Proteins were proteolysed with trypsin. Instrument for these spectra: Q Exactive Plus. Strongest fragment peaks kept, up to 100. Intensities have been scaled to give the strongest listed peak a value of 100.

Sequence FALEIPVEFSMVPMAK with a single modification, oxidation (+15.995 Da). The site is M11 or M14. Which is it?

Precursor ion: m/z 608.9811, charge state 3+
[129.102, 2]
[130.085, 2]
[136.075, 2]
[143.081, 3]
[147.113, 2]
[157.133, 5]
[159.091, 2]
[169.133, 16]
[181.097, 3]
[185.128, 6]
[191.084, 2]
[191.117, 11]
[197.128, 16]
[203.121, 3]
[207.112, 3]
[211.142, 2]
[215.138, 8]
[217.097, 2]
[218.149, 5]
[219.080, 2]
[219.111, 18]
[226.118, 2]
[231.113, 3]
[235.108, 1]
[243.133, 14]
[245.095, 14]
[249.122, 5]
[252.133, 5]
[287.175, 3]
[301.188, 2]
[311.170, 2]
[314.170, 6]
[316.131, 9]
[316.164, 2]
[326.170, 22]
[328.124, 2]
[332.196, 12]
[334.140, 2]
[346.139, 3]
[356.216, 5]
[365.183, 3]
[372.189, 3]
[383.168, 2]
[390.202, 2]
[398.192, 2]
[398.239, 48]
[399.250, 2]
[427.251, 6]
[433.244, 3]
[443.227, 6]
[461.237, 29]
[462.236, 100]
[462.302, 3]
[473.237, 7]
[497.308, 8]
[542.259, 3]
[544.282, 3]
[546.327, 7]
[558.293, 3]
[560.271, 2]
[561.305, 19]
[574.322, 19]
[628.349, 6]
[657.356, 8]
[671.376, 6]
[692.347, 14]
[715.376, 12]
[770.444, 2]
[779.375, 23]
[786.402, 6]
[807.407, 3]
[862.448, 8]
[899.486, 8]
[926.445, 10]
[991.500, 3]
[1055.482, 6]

ion(s): y3 at 365.183, y4 at 462.236 and y5 at 561.305 | fits: M14 | does not fit: M11. M14 is the modified position, so the peptide reads FALEIPVEFSMVPM(+15.99)AK.

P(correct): 99%
What each peak is: 129.102 is y1-H2O; 130.085 is y1-NH3; 147.113 is y1; 157.133 is AL-CO internal; 169.133 is PV-CO internal; 185.128 is AL internal; 191.084 is SM-CO internal; 191.117 is a2; 197.128 is PV internal; 207.112 is FS-CO internal; 211.142 is IP internal; 215.138 is LE-CO internal; 217.097 is FS-H2O internal; 218.149 is y2; 219.080 is SM internal; 219.111 is b2; 235.108 is FS internal; 243.133 is LE internal; 245.095 is PM(+15.99) internal; 301.188 is y3-CH4SO; 314.170 is ALE internal; 316.131 is PM(+15.99)A internal; 326.170 is PVE internal; 332.196 is b3; 356.216 is LEI internal; 365.183 is y3; 398.239 is y4-CH4SO; 427.251 is ALEI internal; 433.244 is a4; 443.227 is b4-H2O; 461.237 is b4; 462.236 is y4; 473.237 is PVEF internal; 497.308 is y5-CH4SO; 544.282 is y5-NH3; 546.327 is a5; 560.271 is PVEFS internal; 561.305 is y5; 574.322 is b5; 628.349 is y6-CH4SO; 671.376 is b6; 692.347 is y6; 715.376 is y7-CH4SO; 770.444 is b7; 779.375 is y7; 862.448 is y8-CH4SO; 899.486 is b8; 926.445 is y8; 1055.482 is y9